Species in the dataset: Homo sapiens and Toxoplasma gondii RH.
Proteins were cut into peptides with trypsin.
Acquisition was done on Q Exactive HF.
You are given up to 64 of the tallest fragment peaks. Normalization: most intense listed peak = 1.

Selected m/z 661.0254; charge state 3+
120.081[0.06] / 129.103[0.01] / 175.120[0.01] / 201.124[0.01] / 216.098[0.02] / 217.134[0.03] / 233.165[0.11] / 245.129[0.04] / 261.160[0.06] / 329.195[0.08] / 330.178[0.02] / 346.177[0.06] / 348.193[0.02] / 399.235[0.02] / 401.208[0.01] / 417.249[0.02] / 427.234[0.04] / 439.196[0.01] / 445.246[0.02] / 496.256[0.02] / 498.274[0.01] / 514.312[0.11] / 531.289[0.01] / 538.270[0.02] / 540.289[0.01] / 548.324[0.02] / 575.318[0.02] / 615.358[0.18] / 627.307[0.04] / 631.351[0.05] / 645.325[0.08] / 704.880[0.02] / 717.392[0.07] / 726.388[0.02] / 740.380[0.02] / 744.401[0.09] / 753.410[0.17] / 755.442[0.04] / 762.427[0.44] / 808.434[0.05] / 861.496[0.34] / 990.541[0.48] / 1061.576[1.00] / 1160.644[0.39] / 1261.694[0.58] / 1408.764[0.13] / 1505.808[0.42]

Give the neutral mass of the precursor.
Take the m/z, subtract 1.00728, multiply what remains by 3, and you get 1980.054 Da.

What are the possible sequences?
FLSQPFTVAEVFTGKPGR, probability 99%

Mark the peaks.
y1 175.120
y3 329.195
y5 514.312
y6 615.358
y7 762.427
y8 861.496
y9 990.541
y10 1061.576
y10^2+ 531.289
y11 1160.644
y12 1261.694
y12^2+ 631.351
y13 1408.764
y13^2+ 704.880
y14 1505.808
y14^2+ 753.410
b2 261.160
b3 348.193
y15-18^2+ 808.434
b3-18 330.178
a2 233.165
int(LS) 201.124
int(SQ) 216.098
int(PF-28) 217.134
int(PF) 245.129
int(PFT) 346.177
int(PFTV) 445.246
int(PFTVAE) 645.325
Imm-F 120.081